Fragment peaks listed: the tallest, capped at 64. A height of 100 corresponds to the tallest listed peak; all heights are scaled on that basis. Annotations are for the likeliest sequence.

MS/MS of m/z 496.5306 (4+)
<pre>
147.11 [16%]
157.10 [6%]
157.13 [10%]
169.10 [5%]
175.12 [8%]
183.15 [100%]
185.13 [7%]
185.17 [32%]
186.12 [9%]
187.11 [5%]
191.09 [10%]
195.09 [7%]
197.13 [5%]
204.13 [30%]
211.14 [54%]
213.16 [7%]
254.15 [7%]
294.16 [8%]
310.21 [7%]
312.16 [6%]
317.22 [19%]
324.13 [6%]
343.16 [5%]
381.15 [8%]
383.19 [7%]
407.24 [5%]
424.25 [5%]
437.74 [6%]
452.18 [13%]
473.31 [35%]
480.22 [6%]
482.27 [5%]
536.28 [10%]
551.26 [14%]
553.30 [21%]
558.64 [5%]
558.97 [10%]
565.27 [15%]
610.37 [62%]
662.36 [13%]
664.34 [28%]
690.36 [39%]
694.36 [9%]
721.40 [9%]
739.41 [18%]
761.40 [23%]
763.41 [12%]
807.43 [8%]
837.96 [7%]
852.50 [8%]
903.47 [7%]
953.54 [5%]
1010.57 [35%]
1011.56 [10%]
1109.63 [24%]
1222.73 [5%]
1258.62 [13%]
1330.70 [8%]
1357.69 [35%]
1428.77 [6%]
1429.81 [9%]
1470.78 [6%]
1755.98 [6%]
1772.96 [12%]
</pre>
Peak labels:
y1 147.11
int. VG 157.10
int. AL-CO 157.13
a2 183.15
int. AL 185.13
int. LV-CO 185.17
y2-H2O 186.12
y2-NH3 187.11
int. HG 195.09
y2 204.13
b2 211.14
int. LV 213.16
int. HGV 294.16
b3 310.21
y3 317.22
int. ADH 324.13
int. VGAD 343.16
int. GADH 381.15
int. HGVL 407.24
b9^2+ 437.74
y5 473.31
b6 553.30
y17^3+ 558.64
y6 610.37
a7 662.36
b7 690.36
y7-H2O 721.40
y7 739.41
b8 761.40
y8 852.50
y9 953.54
y10 1010.57
y11 1109.63
y12 1222.73
y18 1772.96
Best match: PLVGADHALVGTLEHGVLGK
Posterior probability: 99%
Chemical formula: C89H147N25O26
Precursor error: -0.8 ppm
Backbone bonds with an ion: 15 of 19
From protein: Glycogen branching enzyme (SRIMR7_29830, A0ABY3Z8A4)
Measured neutral mass: 1982.093 Da
Residues whose order the peaks leave open: P1-L2, G4-D6, G16-V17

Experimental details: Sample source (organism): Streptomyces rimosus subsp. rimosus. Conditions of this sample: material: cells. The proteins had been digested by trypsin. Measurements were performed with Q Exactive HF as the instrument. The software merged each recognised isotope cluster into one peak at charge 1.